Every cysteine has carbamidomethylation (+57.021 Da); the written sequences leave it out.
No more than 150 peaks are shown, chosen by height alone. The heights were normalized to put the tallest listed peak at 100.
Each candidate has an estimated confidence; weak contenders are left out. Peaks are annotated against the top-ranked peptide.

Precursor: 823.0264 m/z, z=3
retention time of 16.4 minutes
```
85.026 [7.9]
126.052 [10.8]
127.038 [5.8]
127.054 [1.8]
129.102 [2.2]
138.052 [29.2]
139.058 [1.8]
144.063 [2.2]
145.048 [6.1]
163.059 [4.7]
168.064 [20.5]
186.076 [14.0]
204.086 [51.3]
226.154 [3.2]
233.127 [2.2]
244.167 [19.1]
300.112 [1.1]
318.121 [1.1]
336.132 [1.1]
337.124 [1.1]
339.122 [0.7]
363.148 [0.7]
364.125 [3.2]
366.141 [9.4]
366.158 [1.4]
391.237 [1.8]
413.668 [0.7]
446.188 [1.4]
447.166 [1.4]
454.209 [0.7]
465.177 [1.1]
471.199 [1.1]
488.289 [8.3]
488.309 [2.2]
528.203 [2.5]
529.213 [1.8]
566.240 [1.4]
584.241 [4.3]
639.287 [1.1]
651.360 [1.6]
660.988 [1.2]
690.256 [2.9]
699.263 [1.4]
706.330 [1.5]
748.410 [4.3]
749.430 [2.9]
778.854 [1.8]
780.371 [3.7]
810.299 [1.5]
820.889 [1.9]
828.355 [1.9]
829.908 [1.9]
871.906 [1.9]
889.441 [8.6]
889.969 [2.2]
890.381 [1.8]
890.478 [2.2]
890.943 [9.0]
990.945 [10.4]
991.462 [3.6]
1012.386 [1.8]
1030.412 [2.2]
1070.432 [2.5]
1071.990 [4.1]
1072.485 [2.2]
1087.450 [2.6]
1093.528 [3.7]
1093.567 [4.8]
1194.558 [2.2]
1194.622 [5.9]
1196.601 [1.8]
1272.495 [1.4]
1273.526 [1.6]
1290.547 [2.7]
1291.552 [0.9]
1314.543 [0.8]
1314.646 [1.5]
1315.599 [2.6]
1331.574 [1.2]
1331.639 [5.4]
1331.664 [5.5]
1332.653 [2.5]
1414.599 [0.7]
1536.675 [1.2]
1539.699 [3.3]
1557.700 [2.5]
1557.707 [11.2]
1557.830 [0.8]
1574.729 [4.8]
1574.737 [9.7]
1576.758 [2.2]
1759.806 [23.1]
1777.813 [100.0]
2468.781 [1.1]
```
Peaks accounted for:
- 129.102: y1-18
- 138.052: HexNAc fragment oxonium
- 139.058: HexNAc fragment oxonium iso1
- 144.063: HexNAc fragment oxonium
- 168.064: HexNAc-2H2O oxonium
- 186.076: HexNAc-H2O oxonium
- 204.086: HexNAc oxonium
- 226.154: y2-18
- 244.167: y2
- 364.125: b3-17
- 366.141: HexHexNAc oxonium
- 391.237: y3
- 447.166: int(TGCQ)
- 465.177: b4-17
- 488.289: y4
- 528.203: Hex2HexNAc oxonium
- 529.213: Hex2HexNAc oxonium iso1
- 584.241: b10-17^2
- 651.360: y5
- 699.263: b6
- 748.410: y6
- 810.299: b7-17
- 990.945: Y2^2
- 991.462: Y2^2 iso1
- 1070.432: b9-17
- 1071.990: Y3^2
- 1072.485: Y3^2 iso1
- 1087.450: b9
- 1093.528: y9
- 1194.558: y10
- 1314.646: y11-17
- 1331.574: b11
- 1331.639: y11
- 1332.653: y11 iso1
- 1574.729: Y0
- 1777.813: Y1
Rank 1: ENHTGCQPYPFPK plus an N-glycan near 892 Da; its composition is open
Confidence: 0.90
Neutral mass: 2466.057 Da

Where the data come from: Biological source: Schistosoma haematobium. The peptides come from proteins digested with trypsin. Tandem mass spectra were obtained on TripleTOF 5600.